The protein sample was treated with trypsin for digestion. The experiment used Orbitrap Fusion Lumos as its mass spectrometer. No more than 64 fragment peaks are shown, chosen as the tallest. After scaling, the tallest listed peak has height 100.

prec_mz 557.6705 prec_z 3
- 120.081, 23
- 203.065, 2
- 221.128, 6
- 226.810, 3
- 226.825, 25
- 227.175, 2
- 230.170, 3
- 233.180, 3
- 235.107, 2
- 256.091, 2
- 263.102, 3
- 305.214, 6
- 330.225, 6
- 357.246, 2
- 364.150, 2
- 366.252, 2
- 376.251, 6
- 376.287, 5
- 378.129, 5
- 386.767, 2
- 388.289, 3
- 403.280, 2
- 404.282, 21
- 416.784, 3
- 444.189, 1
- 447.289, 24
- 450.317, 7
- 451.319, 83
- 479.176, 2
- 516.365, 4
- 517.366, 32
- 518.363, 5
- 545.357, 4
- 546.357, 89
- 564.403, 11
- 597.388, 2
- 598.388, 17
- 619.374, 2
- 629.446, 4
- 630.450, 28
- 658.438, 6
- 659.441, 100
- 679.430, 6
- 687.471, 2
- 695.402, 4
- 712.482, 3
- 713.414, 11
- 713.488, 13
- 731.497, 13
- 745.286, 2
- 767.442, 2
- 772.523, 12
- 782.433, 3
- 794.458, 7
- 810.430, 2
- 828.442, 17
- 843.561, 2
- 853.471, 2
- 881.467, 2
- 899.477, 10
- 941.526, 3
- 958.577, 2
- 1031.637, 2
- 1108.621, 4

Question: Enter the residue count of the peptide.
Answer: Residues: 10.

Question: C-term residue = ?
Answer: Lysine, written K.

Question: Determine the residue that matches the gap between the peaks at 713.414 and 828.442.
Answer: The distance between the peaks is 115.028, which fits the residue mass of aspartate (D), 115.027.

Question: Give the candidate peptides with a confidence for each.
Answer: [TMTpro]-AAVLLADS[Formyl]FK[TMTpro]
Probability correct: 0.90

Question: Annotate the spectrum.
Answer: 120.081 (imm(F)); 227.175 (int LL); 235.107 (int S[Formyl]F-CO); 263.102 (int S[Formyl]F); 305.214 (cleaved tag); 376.251 (b1+); 378.129 (int DS[Formyl]F); 447.289 (b2+); 451.319 (y1+); 518.363 (a3+); 546.357 (b3+); 598.388 (y2+); 659.441 (b4+); 695.402 (y3-H2O+); 713.414 (y3+); 772.523 (b5+); 810.430 (y4-H2O+); 828.442 (y4+); 843.561 (b6+); 881.467 (y5-H2O+); 899.477 (y5+); 1108.621 (y7-NH3+)

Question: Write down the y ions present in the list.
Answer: y1, y2, y3, y4 and y5.

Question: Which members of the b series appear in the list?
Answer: b1, b2, b3, b4, b5 and b6.